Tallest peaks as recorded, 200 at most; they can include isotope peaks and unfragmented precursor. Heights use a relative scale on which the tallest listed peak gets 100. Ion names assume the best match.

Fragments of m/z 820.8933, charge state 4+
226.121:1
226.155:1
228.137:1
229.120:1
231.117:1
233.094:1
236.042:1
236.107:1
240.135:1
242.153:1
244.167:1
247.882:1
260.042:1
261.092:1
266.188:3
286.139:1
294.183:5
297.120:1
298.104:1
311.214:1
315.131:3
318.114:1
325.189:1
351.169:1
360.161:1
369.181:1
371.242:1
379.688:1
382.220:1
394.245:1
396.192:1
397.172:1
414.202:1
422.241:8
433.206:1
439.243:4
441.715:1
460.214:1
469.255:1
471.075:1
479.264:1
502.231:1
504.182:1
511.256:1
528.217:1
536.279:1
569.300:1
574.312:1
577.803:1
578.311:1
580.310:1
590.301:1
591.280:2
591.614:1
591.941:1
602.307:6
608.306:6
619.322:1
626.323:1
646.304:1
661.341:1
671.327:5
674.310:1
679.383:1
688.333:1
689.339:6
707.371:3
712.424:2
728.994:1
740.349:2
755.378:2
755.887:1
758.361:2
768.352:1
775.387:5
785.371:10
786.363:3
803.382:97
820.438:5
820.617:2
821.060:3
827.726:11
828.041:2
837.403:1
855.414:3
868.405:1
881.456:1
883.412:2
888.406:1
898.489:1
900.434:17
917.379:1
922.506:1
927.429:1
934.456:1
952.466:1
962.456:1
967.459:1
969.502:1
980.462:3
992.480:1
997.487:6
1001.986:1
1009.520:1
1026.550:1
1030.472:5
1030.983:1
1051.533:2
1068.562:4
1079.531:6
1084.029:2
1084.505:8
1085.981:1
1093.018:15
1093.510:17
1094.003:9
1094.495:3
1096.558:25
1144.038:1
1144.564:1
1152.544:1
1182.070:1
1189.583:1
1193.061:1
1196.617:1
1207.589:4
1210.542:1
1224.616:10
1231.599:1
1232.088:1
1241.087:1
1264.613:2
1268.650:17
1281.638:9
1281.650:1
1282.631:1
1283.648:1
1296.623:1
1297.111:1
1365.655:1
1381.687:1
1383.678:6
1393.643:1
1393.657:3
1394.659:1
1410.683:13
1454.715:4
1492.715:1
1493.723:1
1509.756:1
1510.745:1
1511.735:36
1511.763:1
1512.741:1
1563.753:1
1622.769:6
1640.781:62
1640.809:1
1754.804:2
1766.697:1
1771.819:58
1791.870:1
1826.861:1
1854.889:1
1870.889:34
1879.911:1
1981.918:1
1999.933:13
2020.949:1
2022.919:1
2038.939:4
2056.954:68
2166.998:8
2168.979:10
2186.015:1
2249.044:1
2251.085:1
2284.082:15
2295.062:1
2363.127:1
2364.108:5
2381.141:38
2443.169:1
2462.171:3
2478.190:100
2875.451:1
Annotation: 371.242 (y3); 712.424 (y6); 898.489 (y8); 1026.550 (y10); 577.803 (y11 2+); 1268.650 (y12); 1383.678 (y13); 1454.715 (y14); 1511.735 (y15); 1771.819 (y17); 591.280 (y17 3+); 1870.889 (y18); 1999.933 (y19); 2056.954 (y20); 1093.018 (y21 2+); 2284.082 (y22); 2381.141 (y23); 2478.190 (y24); 1296.623 (y25 2+); 439.243 (b3); 602.307 (b4); 689.339 (b5); 803.382 (b6); 900.434 (b7); 997.487 (b8); 1096.558 (b9); 1224.616 (b10); 1281.638 (b11); 1410.683 (b12); 1509.756 (b13); 755.378 (b13 2+); 1640.781 (b14); 1826.861 (b16); 881.456 (y8-NH3); 1009.520 (y10-NH3); 1365.655 (y13-H2O); 1754.804 (y17-NH3); 927.429 (y18-NH3 2+); 1981.918 (y19-H2O); 2038.939 (y20-H2O); 2166.998 (y21-H2O); 1084.505 (y21-NH3 2+); 2363.127 (y23-H2O); 2364.108 (y23-NH3); 1182.070 (y23-H2O 2+); 671.327 (b5-H2O); 785.371 (b6-H2O); 786.363 (b6-NH3); 883.412 (b7-NH3); 441.715 (b7-H2O 2+); 980.462 (b8-NH3); 1079.531 (b9-NH3); 1207.589 (b10-NH3); 1264.613 (b11-NH3); 1393.657 (b12-NH3); 1492.715 (b13-NH3); 1622.769 (b14-H2O); 574.312 (a4); 661.341 (a5); 775.387 (a6); 1068.562 (a9); 1196.617 (a10); 226.121 (int(PQ)); 228.137 (int(VQ)); 229.120 (int(EV)); 231.117 (int(VM)); 233.094 (int(ME-CO)); 261.092 (int(ME)); 286.139 (int(GEV)); 294.183 (int(PPV)); 297.120 (int(QGE-H2O)); 315.131 (int(QGE)); 318.114 (int(MEG)); 325.189 (int(PVQ)); 360.161 (int(EVM)); 396.192 (int(SNPP)); 414.202 (int(VQGE)); 422.241 (int(PPVQ)); 479.264 (int(PPVQG)); 511.256 (int(PVQGE)); 608.306 (int(PPVQGE)); 591.614 (y17 3+ isotope); 1093.510 (y21 2+ isotope); 1094.003 (y21 2+ 2nd isotope); 1094.495 (y21 2+ 3rd isotope); 1282.631 (b11 isotope); 1394.659 (b12-NH3 isotope); 1493.723 (b13-NH3 isotope); 1512.741 (y15 isotope)
Call: (+57.02)-RPQYSNPPVQGEVMEGADNQGAGEQGRPVR
Conf.: leaning, 65%
Neutral mass: 3279.544 Da

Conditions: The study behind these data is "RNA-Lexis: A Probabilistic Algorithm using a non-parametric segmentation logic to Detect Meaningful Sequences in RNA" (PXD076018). Organism: Homo sapiens. Protease: trypsin. Instrument: Orbitrap Exploris 480. Note that fragments of known charge are reported as if singly charged.